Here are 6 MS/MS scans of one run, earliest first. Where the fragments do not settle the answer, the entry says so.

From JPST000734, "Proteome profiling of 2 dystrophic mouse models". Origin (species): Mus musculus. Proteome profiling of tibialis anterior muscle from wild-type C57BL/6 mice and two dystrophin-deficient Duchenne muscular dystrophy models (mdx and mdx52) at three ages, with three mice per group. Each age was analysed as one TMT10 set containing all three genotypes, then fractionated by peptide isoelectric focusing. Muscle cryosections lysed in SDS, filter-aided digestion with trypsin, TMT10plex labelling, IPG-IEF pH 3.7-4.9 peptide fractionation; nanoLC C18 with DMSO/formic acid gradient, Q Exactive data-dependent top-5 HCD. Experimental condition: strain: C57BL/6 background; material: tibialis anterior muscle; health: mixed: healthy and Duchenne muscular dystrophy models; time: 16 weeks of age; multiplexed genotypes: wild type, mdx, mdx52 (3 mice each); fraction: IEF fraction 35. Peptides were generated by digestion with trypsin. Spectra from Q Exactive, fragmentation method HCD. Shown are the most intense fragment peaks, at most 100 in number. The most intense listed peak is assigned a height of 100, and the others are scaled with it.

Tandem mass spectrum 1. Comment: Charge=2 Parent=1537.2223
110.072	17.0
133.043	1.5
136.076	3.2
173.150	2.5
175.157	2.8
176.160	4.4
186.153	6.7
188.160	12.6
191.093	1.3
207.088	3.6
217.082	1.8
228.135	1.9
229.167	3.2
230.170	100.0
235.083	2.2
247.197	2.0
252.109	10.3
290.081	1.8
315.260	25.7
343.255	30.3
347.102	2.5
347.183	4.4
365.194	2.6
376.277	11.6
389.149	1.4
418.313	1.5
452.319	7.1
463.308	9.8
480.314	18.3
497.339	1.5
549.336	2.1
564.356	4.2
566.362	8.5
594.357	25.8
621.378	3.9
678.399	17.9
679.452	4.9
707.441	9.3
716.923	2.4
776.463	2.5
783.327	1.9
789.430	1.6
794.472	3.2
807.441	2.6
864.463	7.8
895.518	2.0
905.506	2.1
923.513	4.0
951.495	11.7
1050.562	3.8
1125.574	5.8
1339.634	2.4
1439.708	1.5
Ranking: {"(+229.16)-IHNLSESDC(+57.02)GEYVC(+57.02)EVSGEGGTSK(+229.16) with an M+1 precursor": "high, 99%"}
Elemental formula: C121[13C]8H204N32[15N]2O48S2; Bond coverage: 17 of 23; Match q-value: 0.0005; Protein match: Titin (Ttn, A2ASS6); Order taken from the database: S7-D8, C9-V13, C14-E15
Fragment assignments:
- H immonium, 110.072
- C(cam) immonium, 133.043
- Y immonium, 136.076
- internal-SE, 217.082
- internal-NL, 228.135
- whole tag, 230.170
- internal-HN, 252.109
- internal-C(+57.02)E, 290.081
- a1, 315.260
- b1, 343.255
- internal-C(+57.02)GE, 347.102
- internal-HNL, 365.194
- y1, 376.277
- internal-VC(+57.02)E, 389.149
- a2, 452.319
- y2, 463.308
- b2, 480.314
- y3, 564.356
- a3, 566.362
- b3, 594.357
- y4, 621.378
- y5, 678.399
- b4, 707.441
- b5-H2O, 776.463
- y6-H2O, 789.430
- b5, 794.472
- y6, 807.441
- y7, 864.463
- a6, 895.518
- b6-H2O, 905.506
- b6, 923.513
- y8, 951.495
- y9, 1050.562
- b8, 1125.574
- y11, 1339.634

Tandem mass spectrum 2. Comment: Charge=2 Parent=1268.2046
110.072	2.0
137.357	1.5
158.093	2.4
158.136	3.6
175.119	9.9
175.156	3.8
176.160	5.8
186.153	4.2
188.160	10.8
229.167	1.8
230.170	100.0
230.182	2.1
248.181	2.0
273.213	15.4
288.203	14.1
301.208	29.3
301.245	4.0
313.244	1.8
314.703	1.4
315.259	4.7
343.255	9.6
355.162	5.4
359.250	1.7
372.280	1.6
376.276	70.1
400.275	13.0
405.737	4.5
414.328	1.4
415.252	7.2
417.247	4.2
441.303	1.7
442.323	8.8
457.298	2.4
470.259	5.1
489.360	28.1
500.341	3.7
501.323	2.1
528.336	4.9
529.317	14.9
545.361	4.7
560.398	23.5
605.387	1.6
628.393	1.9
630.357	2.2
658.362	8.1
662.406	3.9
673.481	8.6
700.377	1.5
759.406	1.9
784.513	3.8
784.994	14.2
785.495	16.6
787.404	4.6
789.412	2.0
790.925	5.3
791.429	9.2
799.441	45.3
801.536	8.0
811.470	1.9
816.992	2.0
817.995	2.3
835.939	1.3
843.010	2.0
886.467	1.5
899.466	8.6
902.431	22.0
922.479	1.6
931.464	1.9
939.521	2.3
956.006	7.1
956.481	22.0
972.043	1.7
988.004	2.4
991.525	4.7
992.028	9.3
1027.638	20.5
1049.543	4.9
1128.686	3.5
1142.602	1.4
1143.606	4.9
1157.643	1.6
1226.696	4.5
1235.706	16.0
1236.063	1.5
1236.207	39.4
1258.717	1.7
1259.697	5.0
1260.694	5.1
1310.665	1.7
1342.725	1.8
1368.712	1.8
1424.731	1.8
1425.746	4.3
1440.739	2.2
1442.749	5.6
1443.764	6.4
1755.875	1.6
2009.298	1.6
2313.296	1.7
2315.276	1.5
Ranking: {"(+229.16)-AVEEEDK(+229.16)M(+15.99)TPEQLAIK(+229.16) with an M+1 precursor": "high, 99%"}
Elemental formula: C102[13C]12H191N22[15N]3O36S; Bond coverage: 14 of 15; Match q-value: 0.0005; Protein match: 26S proteasome non-ATPase regulatory subunit 14 (Psmd14, O35593); Order taken from the database: P10-E11
Fragment assignments:
- whole tag, 230.170
- a1, 273.213
- b1, 301.208
- internal-PEQ, 355.162
- y1-NH3, 359.250
- a2, 372.280
- y1, 376.276
- b2, 400.275
- y2, 489.360
- a3, 501.323
- b3, 529.317
- y3, 560.398
- b4, 658.362
- y4, 673.481
- a5, 759.406
- y5-NH3, 784.513
- y10-CH4SO++, 784.994
- y10-CH4SO++ isotope, 785.495
- b5, 787.404
- y5, 801.536
- y10++, 816.992
- b6, 902.431
- b12++, 931.464
- b13++, 988.004
- y7, 1027.638
- y8, 1128.686
- precursor-CH4SO++, 1235.706
- precursor-CH4SO++ isotope, 1236.207
- b7, 1259.697
- b7 isotope, 1260.694
- b8-CH4SO, 1342.725

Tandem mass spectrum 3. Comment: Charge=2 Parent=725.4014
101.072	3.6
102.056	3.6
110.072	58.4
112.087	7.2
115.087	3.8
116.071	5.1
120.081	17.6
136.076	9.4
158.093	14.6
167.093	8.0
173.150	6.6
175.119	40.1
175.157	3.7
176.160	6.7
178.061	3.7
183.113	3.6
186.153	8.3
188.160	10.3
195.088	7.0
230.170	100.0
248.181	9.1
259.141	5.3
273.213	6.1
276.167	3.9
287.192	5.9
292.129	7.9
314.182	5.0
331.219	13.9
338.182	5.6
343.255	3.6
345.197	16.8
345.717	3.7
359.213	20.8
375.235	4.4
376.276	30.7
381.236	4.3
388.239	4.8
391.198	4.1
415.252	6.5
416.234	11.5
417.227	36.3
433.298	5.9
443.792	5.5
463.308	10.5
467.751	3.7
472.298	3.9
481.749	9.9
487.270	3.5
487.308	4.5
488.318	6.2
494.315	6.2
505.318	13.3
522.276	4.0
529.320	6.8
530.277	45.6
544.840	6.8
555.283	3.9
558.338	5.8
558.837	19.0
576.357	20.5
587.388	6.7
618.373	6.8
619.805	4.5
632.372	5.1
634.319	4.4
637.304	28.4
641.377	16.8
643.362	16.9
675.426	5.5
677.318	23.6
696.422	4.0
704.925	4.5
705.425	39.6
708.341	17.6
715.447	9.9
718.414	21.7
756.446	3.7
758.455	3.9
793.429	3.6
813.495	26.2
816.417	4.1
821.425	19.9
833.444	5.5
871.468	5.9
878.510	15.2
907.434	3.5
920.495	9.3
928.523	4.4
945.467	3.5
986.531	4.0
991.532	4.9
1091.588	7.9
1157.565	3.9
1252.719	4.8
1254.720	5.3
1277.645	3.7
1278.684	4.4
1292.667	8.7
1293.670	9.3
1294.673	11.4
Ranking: {"(+229.16)-EYN(+0.98)ALVAQGVR": "high, 99%"}
Elemental formula: C61[13C]4H105N16[15N]O20; Error: +3.9 ppm; Bond coverage: 8 of 10; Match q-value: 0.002; Protein match: Mth938 domain-containing protein (Aamdc, Q8R0P4); Order taken from the database: Q8-V10
Fragment assignments:
- Q immonium, 101.072
- E immonium, 102.056
- R-NH3 immonium, 112.087
- Y immonium, 136.076
- y1-NH3, 158.093
- y1, 175.119
- whole tag, 230.170
- y3-NH3, 314.182
- a1, 331.219
- b1, 359.213
- b2, 522.276
- b3, 637.304
- b4, 708.341
- a5, 793.429
- y8, 813.495
- b5, 821.425
- b6, 920.495
- y9, 928.523
- b7, 991.532
- y10, 1091.588

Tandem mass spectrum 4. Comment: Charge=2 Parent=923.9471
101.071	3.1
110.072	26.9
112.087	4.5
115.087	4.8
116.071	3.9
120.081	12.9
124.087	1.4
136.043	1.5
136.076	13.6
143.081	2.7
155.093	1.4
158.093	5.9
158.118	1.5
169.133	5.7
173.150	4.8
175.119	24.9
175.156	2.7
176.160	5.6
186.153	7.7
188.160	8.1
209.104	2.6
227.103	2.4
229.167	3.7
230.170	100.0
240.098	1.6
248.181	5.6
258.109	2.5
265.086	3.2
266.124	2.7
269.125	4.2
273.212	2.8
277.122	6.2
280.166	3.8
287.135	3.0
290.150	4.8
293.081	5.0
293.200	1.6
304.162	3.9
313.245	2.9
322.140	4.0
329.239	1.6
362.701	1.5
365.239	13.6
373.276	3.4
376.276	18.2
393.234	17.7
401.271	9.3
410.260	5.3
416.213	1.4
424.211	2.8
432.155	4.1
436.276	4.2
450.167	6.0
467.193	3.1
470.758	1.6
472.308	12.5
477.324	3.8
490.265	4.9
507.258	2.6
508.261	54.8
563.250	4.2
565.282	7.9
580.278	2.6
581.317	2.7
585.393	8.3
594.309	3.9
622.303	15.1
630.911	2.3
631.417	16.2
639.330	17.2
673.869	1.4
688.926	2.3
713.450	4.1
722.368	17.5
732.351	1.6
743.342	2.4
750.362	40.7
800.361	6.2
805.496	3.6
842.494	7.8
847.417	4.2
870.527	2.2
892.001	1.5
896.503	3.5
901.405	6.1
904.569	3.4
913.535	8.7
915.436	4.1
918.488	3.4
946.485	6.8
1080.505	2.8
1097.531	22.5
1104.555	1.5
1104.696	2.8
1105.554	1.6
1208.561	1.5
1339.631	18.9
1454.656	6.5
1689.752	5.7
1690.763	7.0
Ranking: {"(+229.16)-YDGGQPVTGYLM(+31.99)ER": "fairly high, 90%"}
Elemental formula: C77[13C]4H124N19[15N]O27S; Error: +1.4 ppm; Bond coverage: 13 of 13; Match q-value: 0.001; Protein match: Myosin-binding protein C, fast-type (Mybpc2, Q5XKE0); Order taken from the database: none
Fragment assignments:
- Q immonium, 101.071
- R-NH3 immonium, 112.087
- Y immonium, 136.076
- y1-NH3, 158.093
- y1, 175.119
- whole tag, 230.170
- y2-NH3, 287.135
- y2, 304.162
- internal-TGY, 322.140
- a1, 365.239
- b1, 393.234
- y3-NH3, 450.167
- y3, 467.193
- b2, 508.261
- y4-NH3, 563.250
- b3, 565.282
- y4, 580.278
- a4, 594.309
- b4, 622.303
- a5, 722.368
- b5-H2O, 732.351
- y5, 743.342
- b5, 750.362
- y6, 800.361
- b6, 847.417
- y7, 901.405
- precursor-NH3++, 915.436
- a7, 918.488
- b7, 946.485
- y9-NH3, 1080.505
- y9, 1097.531
- b9, 1104.555
- b9 isotope, 1105.554
- y10-NH3, 1208.561
- y12, 1339.631
- y13, 1454.656

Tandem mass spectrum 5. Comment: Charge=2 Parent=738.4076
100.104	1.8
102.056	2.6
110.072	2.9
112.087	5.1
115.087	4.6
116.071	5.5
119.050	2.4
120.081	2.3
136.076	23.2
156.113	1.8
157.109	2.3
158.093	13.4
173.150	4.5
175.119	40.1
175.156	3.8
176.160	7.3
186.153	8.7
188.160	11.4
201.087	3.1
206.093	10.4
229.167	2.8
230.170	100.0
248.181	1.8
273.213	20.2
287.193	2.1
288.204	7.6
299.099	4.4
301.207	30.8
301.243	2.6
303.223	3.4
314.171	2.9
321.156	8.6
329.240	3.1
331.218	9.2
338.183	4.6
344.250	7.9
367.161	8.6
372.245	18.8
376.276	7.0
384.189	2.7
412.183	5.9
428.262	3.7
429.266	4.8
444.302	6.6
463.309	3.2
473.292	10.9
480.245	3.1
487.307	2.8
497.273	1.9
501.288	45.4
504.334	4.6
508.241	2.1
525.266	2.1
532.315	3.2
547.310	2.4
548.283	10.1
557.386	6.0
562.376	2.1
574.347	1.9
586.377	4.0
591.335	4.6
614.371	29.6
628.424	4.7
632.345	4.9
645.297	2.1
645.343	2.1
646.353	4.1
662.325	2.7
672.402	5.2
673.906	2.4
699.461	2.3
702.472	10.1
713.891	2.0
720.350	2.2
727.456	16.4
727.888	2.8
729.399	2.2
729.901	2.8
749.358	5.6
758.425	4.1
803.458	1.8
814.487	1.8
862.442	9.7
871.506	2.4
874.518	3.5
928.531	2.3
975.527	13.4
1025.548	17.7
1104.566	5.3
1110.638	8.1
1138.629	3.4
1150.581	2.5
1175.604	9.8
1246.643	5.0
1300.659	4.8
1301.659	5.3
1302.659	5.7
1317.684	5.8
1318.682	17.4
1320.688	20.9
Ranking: {"(+229.16)-AAEILSD(-18.01)NIYR": "fairly high, 90%"}
Elemental formula: C63[13C]4H107N16[15N]O20; Error: +1.6 ppm; Bond coverage: 9 of 10; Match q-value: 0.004; Protein match: Nebulin (Neb, A0A571BF58); Order taken from the database: D7-N8
Fragment assignments:
- E immonium, 102.056
- R-NH3 immonium, 112.087
- Y immonium, 136.076
- y1-H2O, 157.109
- y1-NH3, 158.093
- y1, 175.119
- internal-AE, 201.087
- whole tag, 230.170
- a1, 273.213
- internal-SD(-18.01)N, 299.099
- b1, 301.207
- internal-AEI, 314.171
- y2-NH3, 321.156
- y2, 338.183
- a2, 344.250
- b2, 372.245
- internal-LSD(-18.01)N, 412.183
- a3, 473.292
- b3, 501.288
- y4-NH3, 548.283
- a4, 586.377
- b4, 614.371
- y5-NH3, 645.297
- y5, 662.325
- a5, 699.461
- b5, 727.456
- precursor-H2O++, 729.399
- precursor-H2O++ isotope, 729.901
- y6, 749.358
- b6, 814.487
- y7, 862.442
- y8, 975.527
- b8, 1025.548
- y9, 1104.566
- a9, 1110.638
- b9, 1138.629
- y10, 1175.604

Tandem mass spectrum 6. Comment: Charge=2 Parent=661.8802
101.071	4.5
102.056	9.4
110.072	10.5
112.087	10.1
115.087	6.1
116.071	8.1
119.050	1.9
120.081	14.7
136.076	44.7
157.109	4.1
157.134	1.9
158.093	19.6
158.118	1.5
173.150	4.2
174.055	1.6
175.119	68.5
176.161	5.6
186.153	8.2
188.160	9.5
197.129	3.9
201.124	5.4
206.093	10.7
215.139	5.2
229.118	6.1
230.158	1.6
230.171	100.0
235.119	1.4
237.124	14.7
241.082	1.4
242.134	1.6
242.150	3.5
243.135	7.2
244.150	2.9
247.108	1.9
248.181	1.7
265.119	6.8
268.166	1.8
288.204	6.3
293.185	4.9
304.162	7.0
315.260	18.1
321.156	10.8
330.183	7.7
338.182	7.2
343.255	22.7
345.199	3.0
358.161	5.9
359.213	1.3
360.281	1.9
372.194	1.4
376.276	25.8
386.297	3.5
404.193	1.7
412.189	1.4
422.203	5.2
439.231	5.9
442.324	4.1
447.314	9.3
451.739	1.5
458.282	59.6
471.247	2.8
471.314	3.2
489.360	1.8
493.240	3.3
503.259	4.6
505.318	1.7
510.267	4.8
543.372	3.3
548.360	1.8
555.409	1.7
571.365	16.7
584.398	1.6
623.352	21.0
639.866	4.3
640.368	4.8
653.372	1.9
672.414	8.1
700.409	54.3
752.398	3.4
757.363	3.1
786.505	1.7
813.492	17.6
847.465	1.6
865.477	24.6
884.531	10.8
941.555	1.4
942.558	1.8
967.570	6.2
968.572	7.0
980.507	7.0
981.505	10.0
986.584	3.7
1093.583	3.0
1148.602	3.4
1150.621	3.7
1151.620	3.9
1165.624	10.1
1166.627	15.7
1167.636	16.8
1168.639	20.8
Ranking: {"(+229.16)-LDIEIATYR": "low, 50%", "(+229.16)-LDLEIATYR": "low, 50%"}
Fragment assignments under the best match:
- E immonium, 102.056
- R-NH3 immonium, 112.087
- Y immonium, 136.076
- y1-H2O, 157.109
- y1-NH3, 158.093
- y1, 175.119
- internal-DI-CO, 201.124
- internal-IE-CO, 215.139
- internal-DI, 229.118
- whole tag, 230.171
- internal-TY-CO, 237.124
- internal-IE, 243.135
- internal-TY-H2O, 247.108
- internal-TY, 265.119
- a1, 315.260
- y2-NH3, 321.156
- y2, 338.182
- b1, 343.255
- internal-DIE, 358.161
- y3-NH3, 422.203
- y3, 439.231
- b2, 458.282
- internal-DIEI, 471.247
- y4-NH3, 493.240
- y4, 510.267
- a3, 543.372
- b3, 571.365
- y5, 623.352
- precursor-NH3++, 653.372
- a4, 672.414
- b4, 700.409
- y6, 752.398
- b5, 813.492
- y7-H2O, 847.465
- y7, 865.477
- b6, 884.531
- b7-H2O, 967.570
- b7-H2O isotope, 968.572
- y8, 980.507